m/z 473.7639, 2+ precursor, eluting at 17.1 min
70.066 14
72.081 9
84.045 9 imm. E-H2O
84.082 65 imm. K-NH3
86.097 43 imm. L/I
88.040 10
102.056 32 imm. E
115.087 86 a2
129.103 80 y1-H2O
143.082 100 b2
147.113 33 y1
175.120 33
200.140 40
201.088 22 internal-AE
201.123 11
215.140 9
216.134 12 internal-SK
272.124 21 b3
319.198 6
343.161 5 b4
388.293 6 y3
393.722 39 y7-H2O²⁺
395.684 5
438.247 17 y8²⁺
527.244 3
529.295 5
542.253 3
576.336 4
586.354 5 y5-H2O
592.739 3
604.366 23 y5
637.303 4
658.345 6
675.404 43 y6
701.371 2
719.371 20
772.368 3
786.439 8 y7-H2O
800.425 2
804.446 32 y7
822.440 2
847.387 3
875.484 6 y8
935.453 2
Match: AAEAESKLK - 99%
Mods: none | Elemental formula: C40H71N11O15 | Calculated mass: 945.5131 Da | Precursor error: +0.1 ppm | Intensity explained: 78% | Backbone bonds with an ion: 6 of 8 | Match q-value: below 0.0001 | Order taken from the database: E5-S6, K7-L8

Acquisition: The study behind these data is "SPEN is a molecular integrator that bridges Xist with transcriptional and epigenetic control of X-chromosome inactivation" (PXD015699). The sample was obtained from Mus musculus. Experimental condition: material: nuclear extract; extract: GFP-trap immunoprecipitate. Digest: trypsin. The peptide ions were fragmented by HCD; the mass spectrometer was Q Exactive HF-X.